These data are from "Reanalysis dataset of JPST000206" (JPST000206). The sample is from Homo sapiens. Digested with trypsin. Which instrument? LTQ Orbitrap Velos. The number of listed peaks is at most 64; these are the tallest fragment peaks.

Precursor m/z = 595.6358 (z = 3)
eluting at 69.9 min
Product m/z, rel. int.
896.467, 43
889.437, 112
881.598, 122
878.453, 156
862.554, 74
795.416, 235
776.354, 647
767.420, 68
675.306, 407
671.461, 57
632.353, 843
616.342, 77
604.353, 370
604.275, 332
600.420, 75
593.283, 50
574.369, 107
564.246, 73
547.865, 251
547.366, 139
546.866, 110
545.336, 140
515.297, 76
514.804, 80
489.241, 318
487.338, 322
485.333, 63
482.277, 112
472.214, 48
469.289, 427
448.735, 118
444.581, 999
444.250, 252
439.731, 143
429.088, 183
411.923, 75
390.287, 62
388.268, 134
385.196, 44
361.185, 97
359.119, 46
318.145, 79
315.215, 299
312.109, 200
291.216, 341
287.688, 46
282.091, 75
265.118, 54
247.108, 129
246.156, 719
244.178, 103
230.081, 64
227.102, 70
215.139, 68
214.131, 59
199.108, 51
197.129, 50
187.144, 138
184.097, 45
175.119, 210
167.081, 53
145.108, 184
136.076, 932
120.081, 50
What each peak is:
175.119  y_1
246.156  y_2
361.185  y_3
489.241  y_4
604.275  y_5
675.306  y_6
776.354  y_7
889.437  y_8
244.178  b_1
315.215  b_2
469.289  b_4
632.353  b_5
795.416  b_6
896.467  b_7
472.214  y_4-NH3
878.453  b_7-H2O
767.420  a_6
187.144  TL-CO internal
197.129  TL-H2O internal
215.139  TL internal
247.108  YT-H2O internal
265.118  YT internal
318.145  PGY internal
359.119  DQD internal
136.076  immonium Y
145.108  intact tag
Interpretation: (itraq4)-VAPGYYTLTADQDAR, probability 0.99
Modifications: an iTRAQ 4-plex tag on the N-terminus; Calculated monoisotopic mass: 1783.8863 Da; Share of listed intensity explained: 56%; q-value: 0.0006; Protein match: Integrin beta-4 (ITGB4, P16144); Residues: 916-930; Observed mass: 1783.886 Da